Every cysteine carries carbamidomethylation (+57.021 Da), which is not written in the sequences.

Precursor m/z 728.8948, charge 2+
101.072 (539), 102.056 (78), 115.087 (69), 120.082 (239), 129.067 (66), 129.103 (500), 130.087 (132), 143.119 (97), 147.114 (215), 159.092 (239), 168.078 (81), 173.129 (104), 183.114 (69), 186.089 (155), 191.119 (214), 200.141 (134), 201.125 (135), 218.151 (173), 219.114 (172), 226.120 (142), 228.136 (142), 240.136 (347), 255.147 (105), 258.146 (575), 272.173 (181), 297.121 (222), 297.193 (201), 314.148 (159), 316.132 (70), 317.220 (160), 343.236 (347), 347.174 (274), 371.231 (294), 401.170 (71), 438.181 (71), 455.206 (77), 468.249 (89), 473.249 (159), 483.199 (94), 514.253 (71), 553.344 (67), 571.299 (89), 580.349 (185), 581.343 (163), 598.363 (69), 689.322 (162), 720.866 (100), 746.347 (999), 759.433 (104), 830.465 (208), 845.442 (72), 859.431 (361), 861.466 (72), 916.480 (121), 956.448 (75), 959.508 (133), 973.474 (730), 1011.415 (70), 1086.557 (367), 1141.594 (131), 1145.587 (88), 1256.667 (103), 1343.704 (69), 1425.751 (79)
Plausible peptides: {"ISGLLNLGSESNPR": "99%"}
Modifications: none
Share of listed intensity explained: 49%
Bonds covered: 10 of 13
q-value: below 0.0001
Protein match: NADH-ubiquinone oxidoreductase subunit NUO2 (NUO2, Q5AEI1)
Location: 94-107
Organism: Candida albicans
Measured neutral mass: 1455.775 Da
Peak assignments: immonium E at 102.056 | a2 at 173.129 | b2-18 at 183.114 | int LN-28 at 200.141 | b2 at 201.125 | int LN at 228.136 | b3-18 at 240.136 | y2-17 at 255.147 | b3 at 258.146 | y2 at 272.173 | a4 at 343.236 | b4 at 371.231 | y4 at 473.249 | b6-18 at 580.349 | b6 at 598.363 | y6 at 689.322 | y7 at 746.347 | y8 at 859.431 | y9-17 at 956.448 | y9 at 973.474 | y10 at 1086.557 | y12 at 1256.667 | y13 at 1343.704
Likely interfering peptide: QGQWEAAEEIVAK/2 at m/z 729.87, with y1 at 147.114 | b2 at 186.089 | y2 at 218.151 | b3 at 314.148 | y3 at 317.220 | y7 at 759.433 | y8 at 830.465 | y9 at 959.508 | y10 at 1145.587

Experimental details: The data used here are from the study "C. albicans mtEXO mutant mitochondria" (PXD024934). The analysed material came from Candida albicans. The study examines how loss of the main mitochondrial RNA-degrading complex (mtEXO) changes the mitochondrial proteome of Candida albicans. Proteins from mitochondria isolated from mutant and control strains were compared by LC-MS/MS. Recorded for this sample: material: isolated mitochondria; extract: FASP trypsin digest. The digest was prepared with trypsin. Fragmentation was carried out by HCD, with LTQ Orbitrap Elite as the instrument.